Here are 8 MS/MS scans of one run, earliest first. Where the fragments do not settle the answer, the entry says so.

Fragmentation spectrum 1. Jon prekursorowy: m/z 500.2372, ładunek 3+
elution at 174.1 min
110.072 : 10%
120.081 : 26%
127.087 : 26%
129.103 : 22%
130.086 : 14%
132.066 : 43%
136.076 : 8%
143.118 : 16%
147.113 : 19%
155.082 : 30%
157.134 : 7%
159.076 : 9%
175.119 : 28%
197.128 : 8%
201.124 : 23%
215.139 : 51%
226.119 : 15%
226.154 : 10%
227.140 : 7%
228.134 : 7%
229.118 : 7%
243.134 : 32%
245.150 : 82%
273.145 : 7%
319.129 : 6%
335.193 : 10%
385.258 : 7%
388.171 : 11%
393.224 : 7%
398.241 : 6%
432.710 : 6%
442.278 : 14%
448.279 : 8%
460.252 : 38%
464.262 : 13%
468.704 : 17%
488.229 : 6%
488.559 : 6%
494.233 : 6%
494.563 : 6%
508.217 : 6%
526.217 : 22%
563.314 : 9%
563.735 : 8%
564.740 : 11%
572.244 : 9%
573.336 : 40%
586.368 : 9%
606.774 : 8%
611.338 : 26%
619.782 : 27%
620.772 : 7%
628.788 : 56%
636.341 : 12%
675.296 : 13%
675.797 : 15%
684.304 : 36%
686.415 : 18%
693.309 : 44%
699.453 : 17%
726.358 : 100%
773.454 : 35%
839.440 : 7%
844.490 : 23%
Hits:
1. LEIQDIADDISTK, carrying a calcium ion in place of two protons (+37.947 Da) at an undetermined site - high, 90%
Ions assigned:
- y1, 147.113
- y3, 335.193
- y4, 448.279
- y9²⁺, 508.217
- y10²⁺, 572.244
- y11²⁺, 628.788
- y12²⁺, 693.309
- b2, 243.134
- y1-H2O, 129.103
- y1-NH3, 130.086
- y10-NH3²⁺, 563.735
- y11-H2O²⁺, 619.782
- y12-H2O²⁺, 684.304
- a2, 215.139
- parent-H2O³⁺, 494.233
- parent-NH3³⁺, 494.563

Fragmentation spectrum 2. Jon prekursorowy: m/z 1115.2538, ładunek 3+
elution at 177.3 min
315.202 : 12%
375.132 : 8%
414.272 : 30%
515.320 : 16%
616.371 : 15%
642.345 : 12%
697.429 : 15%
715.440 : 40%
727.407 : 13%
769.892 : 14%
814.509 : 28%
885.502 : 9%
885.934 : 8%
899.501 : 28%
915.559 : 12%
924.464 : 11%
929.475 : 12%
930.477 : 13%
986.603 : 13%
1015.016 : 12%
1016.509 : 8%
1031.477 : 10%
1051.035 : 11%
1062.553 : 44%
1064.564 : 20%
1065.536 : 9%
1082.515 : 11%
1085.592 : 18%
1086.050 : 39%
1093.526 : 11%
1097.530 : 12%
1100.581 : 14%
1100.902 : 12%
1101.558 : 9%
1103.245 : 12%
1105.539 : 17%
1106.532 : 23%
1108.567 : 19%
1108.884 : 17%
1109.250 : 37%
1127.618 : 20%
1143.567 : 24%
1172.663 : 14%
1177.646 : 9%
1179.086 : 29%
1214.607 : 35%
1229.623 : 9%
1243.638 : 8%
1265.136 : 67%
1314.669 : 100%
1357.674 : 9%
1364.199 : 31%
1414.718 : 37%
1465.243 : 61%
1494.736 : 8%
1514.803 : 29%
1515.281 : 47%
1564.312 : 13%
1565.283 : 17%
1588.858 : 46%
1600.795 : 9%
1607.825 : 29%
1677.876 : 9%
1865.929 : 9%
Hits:
1. KSVVTTVVTAADAAGRFPSQNDLEAVQGNIQR picked at isotope +1 - very high, 99%
Monoisotopic mass: 3341.7328 Da; Explained intensity: 60%; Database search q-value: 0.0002
Ions assigned:
- y8, 885.502
- y10, 1127.618
- y18²⁺, 1015.016
- y20²⁺, 1086.050
- y21²⁺, 1143.567
- y22²⁺, 1179.086
- y23²⁺, 1214.607
- y26²⁺, 1364.199
- y27²⁺, 1414.718
- y28²⁺, 1465.243
- y29²⁺, 1514.803
- y30²⁺, 1564.312
- y31²⁺, 1607.825
- b3, 315.202
- b4, 414.272
- b5, 515.320
- b6, 616.371
- b7, 715.440
- b8, 814.509
- b9, 915.559
- b10, 986.603
- b12, 1172.663
- b21²⁺, 1051.035
- b22²⁺, 1108.567
- b24²⁺, 1229.623
- b25²⁺, 1265.136
- b26²⁺, 1314.669
- b7-H2O, 697.429
- parent-NH3³⁺, 1109.250

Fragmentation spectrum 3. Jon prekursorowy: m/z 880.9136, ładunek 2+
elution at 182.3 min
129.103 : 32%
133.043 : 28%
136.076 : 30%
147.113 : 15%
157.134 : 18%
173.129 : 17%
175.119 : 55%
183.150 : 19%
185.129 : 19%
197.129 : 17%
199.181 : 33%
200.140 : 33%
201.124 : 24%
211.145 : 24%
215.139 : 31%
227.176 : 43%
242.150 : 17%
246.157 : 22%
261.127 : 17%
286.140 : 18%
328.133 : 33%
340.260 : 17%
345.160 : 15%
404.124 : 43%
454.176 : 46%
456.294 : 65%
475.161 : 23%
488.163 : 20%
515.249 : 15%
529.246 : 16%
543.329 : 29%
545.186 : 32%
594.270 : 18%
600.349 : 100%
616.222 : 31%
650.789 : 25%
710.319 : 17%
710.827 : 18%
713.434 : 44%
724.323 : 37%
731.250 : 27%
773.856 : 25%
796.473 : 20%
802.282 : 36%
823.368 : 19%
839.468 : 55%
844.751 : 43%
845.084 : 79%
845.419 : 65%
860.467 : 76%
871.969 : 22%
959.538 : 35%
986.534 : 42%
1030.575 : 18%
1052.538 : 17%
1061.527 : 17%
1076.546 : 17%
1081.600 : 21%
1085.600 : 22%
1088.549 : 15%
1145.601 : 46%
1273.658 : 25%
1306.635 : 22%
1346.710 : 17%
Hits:
1. C[+39.9949]IAC[+57.0215]GADAVM[+15.9949]IGSPIAR - moderate, 70%
2. something unlisted - very low, 30%
Ions assigned:
- y1, 175.119
- y2, 246.157
- y4, 456.294
- y5, 543.329
- y6, 600.349
- y7, 713.434
- y8, 860.467
- y9, 959.538
- y10, 1030.575
- y11, 1145.601
- y13, 1273.658
- b3, 328.133
- b4, 488.163
- b5, 545.186
- b6, 616.222
- b7, 731.250
- b8, 802.282
- y8-CH4SO, 796.473
- y11-CH4SO, 1081.600
- internal-DAV, 286.140
- internal-IAC[+57.0215], 345.160
- internal-C[+57.0215]GAD, 404.124
- imm. C(cam), 133.043

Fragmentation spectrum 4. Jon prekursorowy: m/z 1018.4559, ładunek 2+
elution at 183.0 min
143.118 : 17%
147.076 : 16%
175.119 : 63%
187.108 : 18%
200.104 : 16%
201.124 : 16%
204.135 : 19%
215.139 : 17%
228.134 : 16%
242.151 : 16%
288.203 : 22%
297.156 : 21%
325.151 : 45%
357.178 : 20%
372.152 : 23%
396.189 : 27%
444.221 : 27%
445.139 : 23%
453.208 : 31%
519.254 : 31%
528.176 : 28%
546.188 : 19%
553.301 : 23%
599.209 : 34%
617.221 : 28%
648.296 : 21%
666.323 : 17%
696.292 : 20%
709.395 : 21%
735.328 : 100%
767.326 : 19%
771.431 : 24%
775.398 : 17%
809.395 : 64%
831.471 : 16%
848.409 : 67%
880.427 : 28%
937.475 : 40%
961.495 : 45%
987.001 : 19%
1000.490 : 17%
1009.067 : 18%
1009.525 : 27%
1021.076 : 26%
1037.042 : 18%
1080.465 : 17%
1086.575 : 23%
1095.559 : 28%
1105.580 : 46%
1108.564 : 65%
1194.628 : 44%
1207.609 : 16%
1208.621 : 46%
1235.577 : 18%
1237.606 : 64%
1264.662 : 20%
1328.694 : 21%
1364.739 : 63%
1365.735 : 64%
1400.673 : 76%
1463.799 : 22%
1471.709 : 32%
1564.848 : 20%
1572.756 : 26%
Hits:
1. EEGM[+15.9949]TAYEFLLSESQER picked at isotope +1 - very high, 99%
Monoisotopic mass: 2033.8888 Da; Explained intensity: 34%; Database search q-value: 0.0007
Ions assigned:
- y1, 175.119
- y4, 519.254
- y5, 648.296
- y6, 735.328
- y7, 848.409
- y8, 961.495
- y9, 1108.564
- y10, 1237.606
- y11, 1400.673
- y12, 1471.709
- y13, 1572.756
- b4-H2O, 445.139
- b5-H2O, 546.188
- b6-H2O, 617.221

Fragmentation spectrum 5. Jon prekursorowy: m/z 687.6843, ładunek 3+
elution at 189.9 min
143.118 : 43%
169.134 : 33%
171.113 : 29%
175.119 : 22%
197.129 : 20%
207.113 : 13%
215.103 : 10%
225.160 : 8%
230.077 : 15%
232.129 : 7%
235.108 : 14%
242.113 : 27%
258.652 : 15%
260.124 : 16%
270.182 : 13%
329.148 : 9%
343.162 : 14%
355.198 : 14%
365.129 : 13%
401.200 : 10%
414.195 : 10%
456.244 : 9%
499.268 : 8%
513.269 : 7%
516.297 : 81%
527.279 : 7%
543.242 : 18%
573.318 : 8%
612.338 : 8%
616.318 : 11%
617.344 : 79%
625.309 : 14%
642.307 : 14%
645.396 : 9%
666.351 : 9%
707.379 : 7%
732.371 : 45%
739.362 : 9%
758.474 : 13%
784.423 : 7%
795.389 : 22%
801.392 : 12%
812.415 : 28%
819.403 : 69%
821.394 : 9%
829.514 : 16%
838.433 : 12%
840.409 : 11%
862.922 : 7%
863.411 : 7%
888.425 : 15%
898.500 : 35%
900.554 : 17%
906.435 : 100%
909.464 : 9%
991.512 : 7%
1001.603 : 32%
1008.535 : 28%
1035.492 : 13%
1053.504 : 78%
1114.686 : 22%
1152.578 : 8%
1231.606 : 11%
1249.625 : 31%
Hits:
1. GIVN[+0.9840]NLAEPVFSSDTPMIR - low, 50%
2. GIVNN[+0.9840]LAEPVFSSDTPMIR - low, 45%
These differ only in where the modification sits.
Ions assigned (first sequence):
- y1, 175.119
- y4, 516.297
- y4²⁺, 258.652
- y5, 617.344
- y6, 732.371
- y7, 819.403
- y8, 906.435
- y9, 1053.504
- y10, 1152.578
- y11, 1249.625
- b2, 171.113
- b3, 270.182
- b6, 612.338
- b8, 812.415
- b9, 909.464
- b10, 1008.535
- y4-NH3, 499.268
- y7-H2O, 801.392
- y7-H2O²⁺, 401.200
- y8-H2O, 888.425
- y9-H2O, 1035.492
- y11-H2O, 1231.606
- b7-NH3, 666.351
- b8-NH3, 795.389
- b10-NH3, 991.512
- a2, 143.118
- a8, 784.423
- internal-PV-CO, 169.134
- internal-PV, 197.129
- internal-FS-CO, 207.113
- internal-VN[+0.9840], 215.103
- internal-N[+0.9840]N, 230.077
- internal-FS, 235.108
- internal-VN[+0.9840]N, 329.148
- internal-N[+0.9840]NL, 343.162

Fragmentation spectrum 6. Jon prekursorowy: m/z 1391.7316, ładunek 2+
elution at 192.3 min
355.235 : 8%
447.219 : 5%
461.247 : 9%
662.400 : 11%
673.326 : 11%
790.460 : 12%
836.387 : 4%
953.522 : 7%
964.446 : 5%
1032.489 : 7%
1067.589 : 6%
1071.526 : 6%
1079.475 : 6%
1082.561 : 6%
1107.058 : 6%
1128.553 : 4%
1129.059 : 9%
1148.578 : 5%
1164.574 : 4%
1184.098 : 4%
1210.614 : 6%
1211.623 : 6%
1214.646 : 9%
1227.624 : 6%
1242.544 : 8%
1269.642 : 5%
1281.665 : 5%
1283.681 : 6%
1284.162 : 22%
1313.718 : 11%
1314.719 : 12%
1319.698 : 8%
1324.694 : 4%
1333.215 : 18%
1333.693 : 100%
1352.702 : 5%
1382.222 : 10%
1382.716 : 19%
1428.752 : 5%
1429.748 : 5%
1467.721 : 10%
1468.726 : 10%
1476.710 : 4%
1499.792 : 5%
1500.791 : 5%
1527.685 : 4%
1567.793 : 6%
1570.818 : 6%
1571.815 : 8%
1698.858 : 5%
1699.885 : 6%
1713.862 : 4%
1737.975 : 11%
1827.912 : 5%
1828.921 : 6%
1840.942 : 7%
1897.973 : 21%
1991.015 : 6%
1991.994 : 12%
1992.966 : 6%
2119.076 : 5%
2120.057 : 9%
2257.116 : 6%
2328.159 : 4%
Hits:
1. LLQVAHQYEQ[+0.9840]AADVFAQRPEASLVP picked at isotope +1 - low, 55%
2. LLQVAHQYEQAADVFAQ[+0.9840]RPEASLVP picked at isotope +1 - very low, 20%
3. LLQVAHQYEQAADVFAQRPEASLVP picked at isotope +2 - very low, 10%
The 1 Da shift has two readings: isotope or deamidation.
Ions assigned (first sequence):
- y10, 1067.589
- y11, 1214.646
- y12, 1313.718
- y13, 1428.752
- y14, 1499.792
- y15, 1570.818
- y16, 1699.885
- y17, 1828.921
- y18, 1991.994
- y19, 2120.057
- y20, 2257.116
- y20²⁺, 1129.059
- y21, 2328.159
- y21²⁺, 1164.574
- b3, 355.235
- b6, 662.400
- b7, 790.460
- b8, 953.522
- b9, 1082.561
- b10, 1211.623
- b13, 1468.726
- b14, 1567.793
- b20²⁺, 1148.578
- b21²⁺, 1184.098
- b22²⁺, 1227.624
- b23²⁺, 1284.162
- b24²⁺, 1333.693
- y23-NH3²⁺, 1269.642
- b24-H2O²⁺, 1324.694
- parent-H2O²⁺, 1382.222
- parent-NH3²⁺, 1382.716
- y12 iso1, 1314.719
- y13 iso1, 1429.748
- y14 iso1, 1500.791
- y15 iso1, 1571.815

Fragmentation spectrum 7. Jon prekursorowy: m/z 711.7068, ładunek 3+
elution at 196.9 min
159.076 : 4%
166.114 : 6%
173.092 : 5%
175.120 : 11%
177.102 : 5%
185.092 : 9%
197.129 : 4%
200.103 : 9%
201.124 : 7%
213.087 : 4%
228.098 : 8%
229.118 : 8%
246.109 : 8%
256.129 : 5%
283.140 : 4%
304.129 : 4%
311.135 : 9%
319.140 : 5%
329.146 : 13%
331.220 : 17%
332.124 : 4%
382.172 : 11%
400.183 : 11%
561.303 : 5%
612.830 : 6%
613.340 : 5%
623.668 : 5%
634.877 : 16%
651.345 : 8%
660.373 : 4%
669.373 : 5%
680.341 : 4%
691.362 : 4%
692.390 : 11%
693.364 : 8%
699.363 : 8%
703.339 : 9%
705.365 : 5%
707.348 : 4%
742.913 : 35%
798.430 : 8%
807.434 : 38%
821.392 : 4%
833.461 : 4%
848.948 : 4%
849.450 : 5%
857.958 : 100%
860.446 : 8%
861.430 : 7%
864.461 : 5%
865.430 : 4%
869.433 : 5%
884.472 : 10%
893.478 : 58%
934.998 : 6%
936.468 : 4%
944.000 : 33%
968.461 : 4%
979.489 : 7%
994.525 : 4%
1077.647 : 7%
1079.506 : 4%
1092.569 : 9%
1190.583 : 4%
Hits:
1. SGTTATETDLAGLVAQAVDRR picked at isotope +1 - very high, 99%
Monoisotopic mass: 2131.0869 Da; Explained intensity: 69%; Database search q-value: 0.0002
Ions assigned:
- y1, 175.120
- y2, 331.220
- y2²⁺, 166.114
- y12²⁺, 634.877
- y13²⁺, 692.390
- y14²⁺, 742.913
- y15²⁺, 807.434
- y16²⁺, 857.958
- y17²⁺, 893.478
- y18²⁺, 944.000
- y19²⁺, 994.525
- b3, 246.109
- b20²⁺, 979.489
- y7-NH3, 798.430
- y16-H2O²⁺, 848.948
- y16-NH3²⁺, 849.450
- y17-H2O²⁺, 884.472
- y18-H2O²⁺, 934.998
- b3-H2O, 228.098
- b4-H2O, 329.146
- b5-H2O, 400.183
- parent-H2O³⁺, 705.365
- internal-GT, 159.076
- internal-TA, 173.092
- internal-AQ, 200.103
- internal-DL-CO, 201.124
- internal-DL, 229.118

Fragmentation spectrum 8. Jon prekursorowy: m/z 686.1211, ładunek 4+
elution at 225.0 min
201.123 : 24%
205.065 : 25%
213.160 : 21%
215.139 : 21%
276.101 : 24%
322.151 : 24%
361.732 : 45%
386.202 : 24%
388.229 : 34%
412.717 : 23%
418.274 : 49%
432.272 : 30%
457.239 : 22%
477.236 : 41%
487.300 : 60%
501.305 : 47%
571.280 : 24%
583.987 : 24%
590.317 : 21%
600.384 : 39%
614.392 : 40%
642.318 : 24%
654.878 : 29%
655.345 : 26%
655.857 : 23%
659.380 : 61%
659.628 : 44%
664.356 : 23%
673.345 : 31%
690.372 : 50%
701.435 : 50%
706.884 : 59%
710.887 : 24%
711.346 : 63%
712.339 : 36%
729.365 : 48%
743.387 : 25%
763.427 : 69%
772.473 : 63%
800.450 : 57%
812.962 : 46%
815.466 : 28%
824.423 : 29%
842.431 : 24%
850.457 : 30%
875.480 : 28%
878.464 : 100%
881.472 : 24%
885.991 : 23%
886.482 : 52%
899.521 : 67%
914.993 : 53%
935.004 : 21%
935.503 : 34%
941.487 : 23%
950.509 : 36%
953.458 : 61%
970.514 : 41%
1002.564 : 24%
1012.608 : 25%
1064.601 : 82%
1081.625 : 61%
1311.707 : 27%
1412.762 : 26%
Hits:
1. ETLASQVAALGNVQAFHFEAPLNALK picked at isotope +2 - low, 60%
2. something unlisted - low, 40%
Ions assigned:
- y9, 1002.564
- y13²⁺, 743.387
- y16²⁺, 878.464
- y17²⁺, 935.004
- y18²⁺, 970.514
- b7, 729.365
- b7-NH3, 712.339
- y17²⁺ iso1, 935.503

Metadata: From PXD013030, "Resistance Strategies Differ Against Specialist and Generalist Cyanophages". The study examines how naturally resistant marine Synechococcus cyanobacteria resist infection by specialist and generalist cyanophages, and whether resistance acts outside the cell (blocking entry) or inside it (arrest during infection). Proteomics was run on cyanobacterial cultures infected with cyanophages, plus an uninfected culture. Recorded for this sample: organism: Synechococcus; treatment: cyanophage infection. Digestion enzyme: trypsin. Instrument used: Q Exactive. Fragmentation used: HCD.